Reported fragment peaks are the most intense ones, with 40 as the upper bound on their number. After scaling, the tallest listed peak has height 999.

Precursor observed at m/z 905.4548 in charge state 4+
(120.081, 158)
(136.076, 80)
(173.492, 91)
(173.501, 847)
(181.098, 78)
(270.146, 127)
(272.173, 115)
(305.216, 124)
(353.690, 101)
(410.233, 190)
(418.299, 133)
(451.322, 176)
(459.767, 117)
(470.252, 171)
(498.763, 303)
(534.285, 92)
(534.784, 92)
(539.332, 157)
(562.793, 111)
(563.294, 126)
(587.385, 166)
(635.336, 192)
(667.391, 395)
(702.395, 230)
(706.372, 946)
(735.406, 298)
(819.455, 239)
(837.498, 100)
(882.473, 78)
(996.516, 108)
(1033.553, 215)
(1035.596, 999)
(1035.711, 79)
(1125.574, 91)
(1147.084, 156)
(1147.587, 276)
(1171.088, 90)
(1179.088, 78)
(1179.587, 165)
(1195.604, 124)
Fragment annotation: 272.173 y2 +PR | 667.391 y6 | 837.498 y8 +AV | 1035.596 y10 +PT | 418.299 b1 +[TMTpro]-L | 735.406 b4 +AMD | 882.473 b5 +F | 996.516 b7 +GG | 1195.604 b10 +AGA | 270.146 internal PTA | 120.081 imm F | 305.216 tag ion
Best hit: [TMTpro]-LAMDFGGAGAAQQGLTDSC[Carbamidomethyl]QSGGVPTAVPNLAPR
Match probability: 90%
Modifications: a TMTpro tag on the N-terminus and carbamidomethylation on C19
Mass error: +0.3 ppm
Share of listed intensity explained: 33%
Bond coverage: 9 of 33
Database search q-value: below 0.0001
Protein: Polyadenylate-binding protein (Pabpc4, Q6PHQ9)

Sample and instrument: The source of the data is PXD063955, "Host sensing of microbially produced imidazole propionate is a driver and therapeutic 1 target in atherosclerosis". The sample analysed here came from Mus musculus. Digest: trypsin. Spectra from Orbitrap Fusion, fragmentation method HCD.